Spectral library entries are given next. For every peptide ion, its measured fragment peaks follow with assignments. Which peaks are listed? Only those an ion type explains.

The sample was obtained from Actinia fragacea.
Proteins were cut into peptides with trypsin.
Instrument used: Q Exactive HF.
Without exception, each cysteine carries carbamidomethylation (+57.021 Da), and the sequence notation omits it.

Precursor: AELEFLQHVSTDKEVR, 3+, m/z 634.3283
101.07;256 "imm Q"
102.06;489 "imm E"
110.07;498 "imm H"
120.08;708 "imm F"
173.09;766 "a2"
175.12;425 "y1"
183.08;115 "b2-H2O"
201.09;1000 "b2"
274.19;307 "y2"
314.17;119 "b3"
390.20;141 "int LEF"
514.30;129 "y4-NH3"
531.32;325 "y4"
535.78;221 "y9 2+"
590.81;148 "y10-H2O 2+"
591.30;250 "y10-NH3 2+"
656.35;252 "y11 2+"
729.89;570 "y12 2+"
785.41;112 "y13-H2O 2+"
785.90;195 "y13-NH3 2+"
794.41;480 "y13 2+"
834.43;507 "y7"
850.95;672 "y14 2+"
933.49;472 "y8"
1070.56;355 "y9"
Match probability: 99%